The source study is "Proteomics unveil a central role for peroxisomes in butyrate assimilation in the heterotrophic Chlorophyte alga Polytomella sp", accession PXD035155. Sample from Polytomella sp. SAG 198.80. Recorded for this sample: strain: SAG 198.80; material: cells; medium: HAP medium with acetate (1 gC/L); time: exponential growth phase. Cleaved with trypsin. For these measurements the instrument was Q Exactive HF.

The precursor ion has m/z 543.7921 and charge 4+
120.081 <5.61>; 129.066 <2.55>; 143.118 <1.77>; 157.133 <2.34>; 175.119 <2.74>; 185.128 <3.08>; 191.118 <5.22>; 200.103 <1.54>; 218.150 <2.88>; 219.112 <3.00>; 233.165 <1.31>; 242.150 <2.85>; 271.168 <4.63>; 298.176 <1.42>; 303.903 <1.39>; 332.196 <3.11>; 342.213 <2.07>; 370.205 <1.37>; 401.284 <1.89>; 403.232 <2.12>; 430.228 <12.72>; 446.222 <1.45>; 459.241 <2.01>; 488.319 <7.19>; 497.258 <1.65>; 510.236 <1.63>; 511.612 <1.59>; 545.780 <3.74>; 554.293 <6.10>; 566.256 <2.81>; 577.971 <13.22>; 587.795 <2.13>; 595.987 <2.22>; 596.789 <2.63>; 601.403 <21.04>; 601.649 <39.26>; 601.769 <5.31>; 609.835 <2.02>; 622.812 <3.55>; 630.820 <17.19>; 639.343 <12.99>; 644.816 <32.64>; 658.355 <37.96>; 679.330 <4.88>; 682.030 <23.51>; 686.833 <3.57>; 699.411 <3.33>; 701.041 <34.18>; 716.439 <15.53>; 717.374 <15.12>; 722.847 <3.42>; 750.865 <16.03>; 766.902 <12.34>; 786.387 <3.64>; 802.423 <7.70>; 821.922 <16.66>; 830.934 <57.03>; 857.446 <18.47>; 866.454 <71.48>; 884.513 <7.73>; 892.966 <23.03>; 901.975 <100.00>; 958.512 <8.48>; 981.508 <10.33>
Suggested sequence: unknown
Observed mass: 2171.139 Da